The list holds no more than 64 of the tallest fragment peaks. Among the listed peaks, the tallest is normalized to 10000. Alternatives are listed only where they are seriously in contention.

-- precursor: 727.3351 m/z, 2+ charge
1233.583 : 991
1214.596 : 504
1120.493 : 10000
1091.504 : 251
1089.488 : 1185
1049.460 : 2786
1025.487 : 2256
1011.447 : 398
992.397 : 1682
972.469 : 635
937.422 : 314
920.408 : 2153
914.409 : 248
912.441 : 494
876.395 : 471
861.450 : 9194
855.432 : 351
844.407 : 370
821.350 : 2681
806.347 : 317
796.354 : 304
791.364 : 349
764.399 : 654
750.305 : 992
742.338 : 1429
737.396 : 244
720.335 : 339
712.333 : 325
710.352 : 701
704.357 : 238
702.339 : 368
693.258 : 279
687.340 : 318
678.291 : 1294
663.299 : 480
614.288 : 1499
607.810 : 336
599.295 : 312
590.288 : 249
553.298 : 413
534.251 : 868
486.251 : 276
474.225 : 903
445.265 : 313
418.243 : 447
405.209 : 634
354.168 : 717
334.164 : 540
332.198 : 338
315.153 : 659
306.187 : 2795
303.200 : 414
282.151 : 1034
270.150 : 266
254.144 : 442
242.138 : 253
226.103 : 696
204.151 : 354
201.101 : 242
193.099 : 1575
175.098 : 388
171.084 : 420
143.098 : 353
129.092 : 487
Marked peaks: 193.099: a1+, 405.209: b3+, 418.243: y3+, 534.251: b4+, 590.288: y5+, 704.357: b6+, 750.305: y6+, 821.350: y7+, 920.408: y8+, 1049.460: y9+, 1120.493: y10+, 1233.583: y11+
Interpretation: [Carbamidomethyl]-YLAEVAC[Carbamidomethyl]GDDRK
ID confidence: 85%
Modified residues: carbamidomethylation on the N-terminus and carbamidomethylation on C7
Calculated mass: 1452.6667 Da
Precursor mass error: -7.6 ppm
Explained intensity: 37%
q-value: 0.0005
Protein: 14-3-3 protein theta (YWHAQ, P27348)
Taxon: Homo sapiens
Precursor neutral mass: 1452.656 Da

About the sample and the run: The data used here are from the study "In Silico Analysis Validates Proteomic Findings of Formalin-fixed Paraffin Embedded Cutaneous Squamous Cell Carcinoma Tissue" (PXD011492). Sample source (organism): Homo sapiens. Sample details: material: skin tissue, formalin-fixed paraffin-embedded, laser-capture microdissected; clinical group: cutaneous squamous cell carcinoma tumor. The enzyme used for digestion was trypsin. The instrument in this experiment was LTQ Orbitrap.